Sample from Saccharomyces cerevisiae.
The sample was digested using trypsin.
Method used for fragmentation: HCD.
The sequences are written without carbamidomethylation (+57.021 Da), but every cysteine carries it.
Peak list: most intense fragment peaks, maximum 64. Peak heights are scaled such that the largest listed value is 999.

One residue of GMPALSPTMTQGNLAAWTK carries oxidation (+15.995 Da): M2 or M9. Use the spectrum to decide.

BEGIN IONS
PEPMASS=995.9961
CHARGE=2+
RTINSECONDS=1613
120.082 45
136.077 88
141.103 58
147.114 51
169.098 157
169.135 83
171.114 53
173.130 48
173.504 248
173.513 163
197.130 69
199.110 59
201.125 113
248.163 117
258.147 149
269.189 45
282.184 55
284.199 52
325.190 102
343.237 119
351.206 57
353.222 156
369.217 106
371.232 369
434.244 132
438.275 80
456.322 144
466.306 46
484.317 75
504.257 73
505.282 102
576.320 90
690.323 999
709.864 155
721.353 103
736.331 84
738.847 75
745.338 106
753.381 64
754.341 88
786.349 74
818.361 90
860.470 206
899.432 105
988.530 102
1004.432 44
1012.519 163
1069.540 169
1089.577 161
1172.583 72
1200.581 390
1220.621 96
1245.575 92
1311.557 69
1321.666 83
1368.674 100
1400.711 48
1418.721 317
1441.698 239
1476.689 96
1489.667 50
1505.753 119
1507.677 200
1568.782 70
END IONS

Fits M2, not M9: y(13)²⁺ at 709.864, y(13) at 1418.721 and y(14) at 1505.753. The site is M2, and the peptide is written GM[Oxidation]PALSPTMTQGNLAAWTK.

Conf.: 95%
Peak identities: 1418.721 is y(13), 860.470 is y(8), 1089.577 is y(10), 709.864 is y(13)²⁺, 434.244 is y(3), 1505.753 is y(14), 248.163 is y(2), 369.217 is PALS internal, 505.282 is y(4), 988.530 is y(9), 1220.621 is y(11), 576.320 is y(5), 1321.666 is y(12), 753.381 is y(14)²⁺, 282.184 is PAL internal, 147.114 is y(1), 1400.711 is y(13)-H2O